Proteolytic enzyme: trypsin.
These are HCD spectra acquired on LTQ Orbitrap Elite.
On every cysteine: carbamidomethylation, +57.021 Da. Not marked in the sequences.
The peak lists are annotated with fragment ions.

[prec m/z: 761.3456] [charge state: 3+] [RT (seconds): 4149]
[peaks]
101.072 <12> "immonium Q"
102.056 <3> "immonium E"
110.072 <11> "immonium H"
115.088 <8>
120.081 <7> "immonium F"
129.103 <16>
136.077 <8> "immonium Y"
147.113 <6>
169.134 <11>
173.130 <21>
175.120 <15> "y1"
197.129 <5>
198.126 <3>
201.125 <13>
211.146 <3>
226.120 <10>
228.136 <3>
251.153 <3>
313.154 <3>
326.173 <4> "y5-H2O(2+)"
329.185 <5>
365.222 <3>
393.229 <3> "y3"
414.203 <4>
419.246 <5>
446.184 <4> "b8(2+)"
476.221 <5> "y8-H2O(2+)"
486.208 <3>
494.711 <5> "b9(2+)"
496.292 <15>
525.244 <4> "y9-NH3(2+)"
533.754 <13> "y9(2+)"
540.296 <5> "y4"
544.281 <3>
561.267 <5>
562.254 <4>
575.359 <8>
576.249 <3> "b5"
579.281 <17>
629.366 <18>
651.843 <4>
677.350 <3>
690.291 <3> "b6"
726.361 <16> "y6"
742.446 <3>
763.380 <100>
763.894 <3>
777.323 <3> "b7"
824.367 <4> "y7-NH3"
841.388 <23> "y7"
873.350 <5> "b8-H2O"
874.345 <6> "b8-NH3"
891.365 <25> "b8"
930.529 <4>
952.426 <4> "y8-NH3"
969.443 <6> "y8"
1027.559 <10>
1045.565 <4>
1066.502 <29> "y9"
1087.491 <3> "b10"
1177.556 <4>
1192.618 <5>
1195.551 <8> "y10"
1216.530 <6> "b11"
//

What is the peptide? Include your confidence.
* SSTYHNSNPVEPQN(deam)GEFFAR (firm)

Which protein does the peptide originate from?
Mitochondrial 37S ribosomal protein YMR31 (CAALFM_C502190CA, A0A1D8PND4), residues 49 to 68.

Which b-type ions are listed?
b5, b6, b7, b8, b9, b10 and b11.